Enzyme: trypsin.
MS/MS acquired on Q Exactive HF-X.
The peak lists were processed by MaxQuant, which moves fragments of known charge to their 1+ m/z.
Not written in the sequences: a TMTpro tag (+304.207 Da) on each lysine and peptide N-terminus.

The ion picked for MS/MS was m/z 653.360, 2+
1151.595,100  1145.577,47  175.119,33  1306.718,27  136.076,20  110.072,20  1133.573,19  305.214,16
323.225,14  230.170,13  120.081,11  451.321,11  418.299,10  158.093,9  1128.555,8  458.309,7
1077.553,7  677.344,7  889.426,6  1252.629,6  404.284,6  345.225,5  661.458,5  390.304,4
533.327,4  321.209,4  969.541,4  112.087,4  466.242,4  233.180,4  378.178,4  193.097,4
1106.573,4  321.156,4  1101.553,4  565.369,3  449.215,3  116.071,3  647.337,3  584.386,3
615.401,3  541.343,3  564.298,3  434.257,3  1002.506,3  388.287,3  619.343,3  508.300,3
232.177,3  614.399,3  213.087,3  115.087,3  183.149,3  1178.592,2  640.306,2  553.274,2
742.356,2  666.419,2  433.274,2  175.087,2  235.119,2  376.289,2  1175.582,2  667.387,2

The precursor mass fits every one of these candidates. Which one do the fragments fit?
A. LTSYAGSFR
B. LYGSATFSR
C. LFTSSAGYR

C, i.e. LFTSSAGYR. b and y ions matched: 3 for A, 2 for B and 7 for C.

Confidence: very high, 99%
Fragment ions: 175.119 is y1, 136.076 is Imm-Y, 305.214 is cleaved tag, 120.081 is Imm-F, 418.299 is b1, 158.093 is y1-NH3, 390.304 is a1, 112.087 is Imm-R-NH3, 466.242 is y4, 378.178 is y3-NH3, 321.156 is y2-NH3, 565.369 is b2, 449.215 is y4-NH3, 640.306 is y6, 553.274 is y5, 666.419 is b3